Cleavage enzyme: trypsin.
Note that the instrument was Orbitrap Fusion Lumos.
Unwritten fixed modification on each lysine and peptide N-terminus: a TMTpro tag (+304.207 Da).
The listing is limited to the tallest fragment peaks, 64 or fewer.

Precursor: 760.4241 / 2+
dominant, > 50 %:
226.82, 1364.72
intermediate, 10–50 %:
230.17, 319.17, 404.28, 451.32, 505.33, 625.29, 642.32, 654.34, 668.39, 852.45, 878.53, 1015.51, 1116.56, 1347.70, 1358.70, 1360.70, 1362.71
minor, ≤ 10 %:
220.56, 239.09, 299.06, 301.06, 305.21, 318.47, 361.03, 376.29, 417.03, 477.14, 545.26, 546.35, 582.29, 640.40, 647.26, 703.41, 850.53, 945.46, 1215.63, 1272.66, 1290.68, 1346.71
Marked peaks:
mz,ion
305.21,tag ion
319.17,y3
376.29,a1
404.28,b1
505.33,b2
545.26,y5
625.29,y6-NH3
640.40,a3
642.32,y6
668.39,b3
850.53,a5
852.45,y8
878.53,b5
1015.51,y9
1116.56,y10
Peptide call: VTYPLPPEGSR
Confidence: confident, 99%
Mods: only the fixed ones; Share of listed intensity explained: 37%; Bond coverage: 6 of 10; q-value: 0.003; Specificity: one end was not made by the enzyme